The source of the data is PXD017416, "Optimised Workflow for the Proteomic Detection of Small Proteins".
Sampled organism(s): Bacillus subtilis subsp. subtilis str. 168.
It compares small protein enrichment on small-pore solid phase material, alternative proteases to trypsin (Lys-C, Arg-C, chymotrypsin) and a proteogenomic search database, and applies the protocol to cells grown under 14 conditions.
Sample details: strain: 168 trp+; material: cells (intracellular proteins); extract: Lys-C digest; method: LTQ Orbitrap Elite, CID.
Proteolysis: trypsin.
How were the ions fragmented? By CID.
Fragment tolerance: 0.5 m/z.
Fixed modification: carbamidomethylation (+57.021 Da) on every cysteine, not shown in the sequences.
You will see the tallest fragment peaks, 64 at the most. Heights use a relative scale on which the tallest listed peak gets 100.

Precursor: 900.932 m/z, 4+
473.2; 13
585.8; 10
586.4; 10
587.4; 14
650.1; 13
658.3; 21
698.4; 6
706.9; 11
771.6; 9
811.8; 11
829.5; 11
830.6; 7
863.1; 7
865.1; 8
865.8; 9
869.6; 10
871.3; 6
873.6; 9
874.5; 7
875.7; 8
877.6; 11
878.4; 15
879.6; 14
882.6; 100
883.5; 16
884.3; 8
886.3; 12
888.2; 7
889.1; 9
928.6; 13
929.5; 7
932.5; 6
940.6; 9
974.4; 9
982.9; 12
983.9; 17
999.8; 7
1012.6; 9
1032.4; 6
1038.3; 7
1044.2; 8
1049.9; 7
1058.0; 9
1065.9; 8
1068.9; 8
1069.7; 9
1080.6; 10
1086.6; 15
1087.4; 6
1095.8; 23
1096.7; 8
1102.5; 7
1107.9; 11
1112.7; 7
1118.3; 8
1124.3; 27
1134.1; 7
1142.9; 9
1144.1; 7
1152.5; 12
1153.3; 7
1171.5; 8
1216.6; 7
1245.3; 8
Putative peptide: (+26.02)-MSDLLQDVNQQLDQTANTLESTDQDIANQIRG
Confidence: very low
Observed mass: 3599.699 Da
Ions assigned: 1095.8 y20++ | 658.3 y6 | 587.4 y5 | 928.6 b8 | 473.2 b4 or y4 | 1152.5 b10-H2O or y21++ | 829.5 b7 | 586.4 b5 | 1012.6 b18-H2O++ | 771.6 y7 | 974.4 y18++ | 1038.3 y19++ | 830.6 b7 iso1 | 888.2 y16++ | 929.5 b8 iso1